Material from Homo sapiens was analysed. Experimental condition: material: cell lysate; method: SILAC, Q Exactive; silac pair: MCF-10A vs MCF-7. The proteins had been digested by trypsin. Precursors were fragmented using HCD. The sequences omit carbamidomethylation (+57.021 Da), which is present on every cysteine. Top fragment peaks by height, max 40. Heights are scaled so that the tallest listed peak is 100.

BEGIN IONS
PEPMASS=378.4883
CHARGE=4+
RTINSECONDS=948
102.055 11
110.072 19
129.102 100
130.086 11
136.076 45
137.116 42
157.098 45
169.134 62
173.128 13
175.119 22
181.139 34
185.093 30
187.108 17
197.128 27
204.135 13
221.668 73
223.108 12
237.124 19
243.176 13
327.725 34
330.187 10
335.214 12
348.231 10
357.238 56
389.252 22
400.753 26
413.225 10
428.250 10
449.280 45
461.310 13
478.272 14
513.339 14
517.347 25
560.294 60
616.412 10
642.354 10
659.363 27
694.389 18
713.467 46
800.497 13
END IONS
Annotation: y2 at 204.135, y4 at 389.252, y5 at 517.347, y6 at 616.412, y7 at 713.467, y7++ at 357.238, y8 at 800.497, y8++ at 400.753, y9++ at 449.280, b5 at 513.339, y1-H2O at 129.102, y1-NH3 at 130.086, y2-NH3 at 187.108
Candidate: LKATVTPSPVKGKGK (99%)
Molecular formula: C68H123N19O19 | Precursor error: -0.1 ppm | Intensity explained: 36% | Cleavages seen: 8 of 14 | Species: Homo sapiens | Observed mass: 1509.924 Da | Order taken from the database: L1-V5, G12-K13, G14-K15